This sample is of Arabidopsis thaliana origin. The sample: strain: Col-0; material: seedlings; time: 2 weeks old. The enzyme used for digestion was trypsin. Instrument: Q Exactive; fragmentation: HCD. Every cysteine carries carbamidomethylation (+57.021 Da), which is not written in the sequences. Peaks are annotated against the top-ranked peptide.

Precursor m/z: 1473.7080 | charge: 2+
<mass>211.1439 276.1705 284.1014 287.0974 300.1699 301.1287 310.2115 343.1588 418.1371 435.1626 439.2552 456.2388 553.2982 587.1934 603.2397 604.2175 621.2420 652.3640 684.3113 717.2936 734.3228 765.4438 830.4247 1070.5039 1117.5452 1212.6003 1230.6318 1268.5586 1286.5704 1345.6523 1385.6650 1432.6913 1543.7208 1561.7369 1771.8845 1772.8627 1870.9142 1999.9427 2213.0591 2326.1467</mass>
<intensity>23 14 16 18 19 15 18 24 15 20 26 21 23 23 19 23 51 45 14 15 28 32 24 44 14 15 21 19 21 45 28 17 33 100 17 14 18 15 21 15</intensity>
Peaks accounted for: y4+ (435.1626), y5+ (621.2420), y6+ (734.3228), y12+ (1385.6650), b2+ (276.1705), b8+ (830.4247), b11+ (1117.5452), b12+ (1230.6318), b13+ (1345.6523), b14+ (1432.6913), b15+ (1561.7369), b17+ (1771.8845), b18+ (1870.9142), b19+ (1999.9427), b21+ (2213.0591), b22+ (2326.1467), y4-NH3+ (418.1371), y5-NH3+ (604.2175), y6-NH3+ (717.2936), b12-H2O+ (1212.6003), b15-H2O+ (1543.7208), int PL (211.1439), int LW (300.1699), int WN (301.1287), int PLV (310.2115), int VEN (343.1588), int EPLV (439.2552), int LVEN (456.2388), int PLVEN (553.2982), int PLVENV (652.3640)
Top candidate: FKPLAGTDEASLDSEPLVENVLWNGNM
Assignment confidence: fairly high
Modifications: none | Formula: C130H200N32O44S | Calculated mass: 2945.4117 Da | Error: -3.5 ppm | Intensity explained: 78% | Measured neutral mass: 2945.401 Da